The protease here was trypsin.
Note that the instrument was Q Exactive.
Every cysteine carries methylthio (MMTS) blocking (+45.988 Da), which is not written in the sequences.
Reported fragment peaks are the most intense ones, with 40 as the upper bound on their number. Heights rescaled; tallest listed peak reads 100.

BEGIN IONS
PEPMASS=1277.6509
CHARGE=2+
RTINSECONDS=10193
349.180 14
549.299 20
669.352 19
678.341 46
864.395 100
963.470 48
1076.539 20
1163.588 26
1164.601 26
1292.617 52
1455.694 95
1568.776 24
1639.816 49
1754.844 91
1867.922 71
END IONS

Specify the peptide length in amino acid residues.
Number of residues: 25.

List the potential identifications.
VSVSGGSLIDALYESLVADESLSSR (confidence 0.99)

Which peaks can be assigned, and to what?
349.180: y(3)
549.299: y(5)
669.352: b(8)-H2O
678.341: y(6)
864.395: y(8)
963.470: y(9)
1163.588: y(11)
1164.601: y(11) isotope
1292.617: y(12)
1455.694: y(13)
1568.776: y(14)
1639.816: y(15)
1754.844: y(16)
1867.922: y(17)

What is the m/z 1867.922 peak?
It is y(17) at m/z 1867.922: the last 17 residues (IDALYESLVADESLSSR), charge 1+.